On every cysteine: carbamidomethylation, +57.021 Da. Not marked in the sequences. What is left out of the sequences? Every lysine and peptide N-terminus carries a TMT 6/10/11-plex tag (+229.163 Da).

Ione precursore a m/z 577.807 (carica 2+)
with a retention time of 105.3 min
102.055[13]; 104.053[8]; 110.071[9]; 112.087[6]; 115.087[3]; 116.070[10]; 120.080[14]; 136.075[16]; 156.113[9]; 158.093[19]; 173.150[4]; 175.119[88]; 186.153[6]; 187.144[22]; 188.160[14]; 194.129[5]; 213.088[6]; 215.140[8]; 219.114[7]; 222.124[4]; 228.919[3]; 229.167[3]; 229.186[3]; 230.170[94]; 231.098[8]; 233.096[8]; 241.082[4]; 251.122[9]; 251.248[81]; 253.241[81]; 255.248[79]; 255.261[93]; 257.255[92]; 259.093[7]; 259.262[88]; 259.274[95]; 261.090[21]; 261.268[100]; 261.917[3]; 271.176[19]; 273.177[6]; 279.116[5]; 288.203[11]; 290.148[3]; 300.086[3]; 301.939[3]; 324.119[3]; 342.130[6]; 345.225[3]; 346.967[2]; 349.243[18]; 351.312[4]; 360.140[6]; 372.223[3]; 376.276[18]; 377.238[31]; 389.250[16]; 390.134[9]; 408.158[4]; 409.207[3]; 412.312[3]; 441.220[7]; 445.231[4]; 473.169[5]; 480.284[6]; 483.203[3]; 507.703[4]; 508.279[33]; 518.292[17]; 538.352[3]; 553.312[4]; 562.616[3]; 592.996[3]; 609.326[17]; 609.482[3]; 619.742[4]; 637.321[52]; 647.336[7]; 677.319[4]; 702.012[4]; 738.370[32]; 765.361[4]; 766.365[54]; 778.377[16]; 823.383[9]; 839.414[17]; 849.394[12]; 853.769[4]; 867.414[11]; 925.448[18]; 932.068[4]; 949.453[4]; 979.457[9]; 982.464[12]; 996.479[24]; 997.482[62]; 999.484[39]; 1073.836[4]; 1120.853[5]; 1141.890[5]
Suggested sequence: FMEETLR
Est. probability: 0.99
Modifications: only the fixed ones | Chemical formula: C48[13C]4H84N11[15N]O15S | Theoretical neutral mass: 1153.6004 Da | Explained intensity: 34% | Bonds covered: 6 of 6
Interpreted peaks: 230.170 = whole tag; 175.119 = y1; 766.365 = b4; 637.321 = b3; 508.279 = b2; 738.370 = a4; 377.238 = b1; 158.093 = y1-NH3; 271.176 = y2-NH3; 349.243 = a1; 839.414 = a5; 609.326 = a3; 518.292 = y4; 778.377 = y6; 389.250 = y3; 120.080 = immonium F; 102.055 = immonium E; 849.394 = b5-H2O; 288.203 = y2; 867.414 = b5; 390.134 = internal MEE; 104.053 = immonium M; 647.336 = y5; 480.284 = a2; 112.087 = immonium R-NH3; 360.140 = internal EET; 342.130 = internal EET-H2O; 372.223 = y3-NH3

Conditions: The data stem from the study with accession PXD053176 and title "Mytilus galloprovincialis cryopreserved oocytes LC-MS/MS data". Sample: Mytilus galloprovincialis. Experimental condition: material: oocytes; multiplexed conditions: seawater control, DMSO 1.5 M, ethylene glycol 1.5 M, each cryoprotectant with flash freezing or monitored slow freezing; fraction: 3. The protein sample was treated with trypsin for digestion. Recorded on LTQ Orbitrap Elite.